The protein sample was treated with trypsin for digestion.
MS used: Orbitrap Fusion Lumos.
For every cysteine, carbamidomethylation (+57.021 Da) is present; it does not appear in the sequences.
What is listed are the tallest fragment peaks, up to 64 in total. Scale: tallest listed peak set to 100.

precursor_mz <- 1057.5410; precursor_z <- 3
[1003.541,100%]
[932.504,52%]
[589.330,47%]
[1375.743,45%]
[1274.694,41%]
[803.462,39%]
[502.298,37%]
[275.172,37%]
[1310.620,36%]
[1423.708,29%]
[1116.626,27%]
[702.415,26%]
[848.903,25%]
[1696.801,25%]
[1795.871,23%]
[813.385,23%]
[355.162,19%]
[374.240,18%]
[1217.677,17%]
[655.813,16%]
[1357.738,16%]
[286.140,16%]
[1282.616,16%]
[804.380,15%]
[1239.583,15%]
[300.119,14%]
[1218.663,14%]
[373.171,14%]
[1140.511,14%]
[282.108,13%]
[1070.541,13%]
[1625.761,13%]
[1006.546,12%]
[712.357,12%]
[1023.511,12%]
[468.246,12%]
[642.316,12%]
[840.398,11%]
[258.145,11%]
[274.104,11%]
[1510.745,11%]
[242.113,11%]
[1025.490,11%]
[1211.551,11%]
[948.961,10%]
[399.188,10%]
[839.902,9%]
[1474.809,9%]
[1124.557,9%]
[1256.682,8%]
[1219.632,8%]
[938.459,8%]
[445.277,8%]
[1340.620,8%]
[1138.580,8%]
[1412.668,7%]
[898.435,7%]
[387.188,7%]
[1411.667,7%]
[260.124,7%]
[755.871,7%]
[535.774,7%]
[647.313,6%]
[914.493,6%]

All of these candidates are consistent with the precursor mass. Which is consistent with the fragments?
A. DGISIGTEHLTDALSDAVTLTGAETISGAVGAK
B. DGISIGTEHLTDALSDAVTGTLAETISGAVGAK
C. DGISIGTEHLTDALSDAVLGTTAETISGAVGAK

DGISIGTEHLTDALSDAVTGTLAETISGAVGAK, labeled B. Per candidate, the matched b and y ions number 30 for A, 32 for B and 28 for C.

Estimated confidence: 0.99
Labelled peaks:
ion	m/z
int. TGT-H2O	242.113
a3	258.145
int. TGT	260.124
int. SDA	274.104
y3	275.172
b3	286.140
b4-H2O	355.162
b4	373.171
y4	374.240
int. DALS	387.188
y5	445.277
b5-H2O	468.246
y6	502.298
y7	589.330
b13++	655.813
y8	702.415
b14++	712.357
b15++	755.871
y9	803.462
b16-H2O++	804.380
b16++	813.385
b17-H2O++	839.902
b17-H2O++ 13C	840.398
b17++	848.903
b18++	898.435
y10-H2O	914.493
y10	932.504
b19++	948.961
y11	1003.541
b10	1023.511
y12	1116.626
b11	1124.557
y13	1217.677
b12	1239.583
y14-H2O	1256.682
y14	1274.694
b13	1310.620
y15-H2O	1357.738
y15	1375.743
b14	1423.708
y16	1474.809
b15	1510.745
b16	1625.761
b17	1696.801
b18	1795.871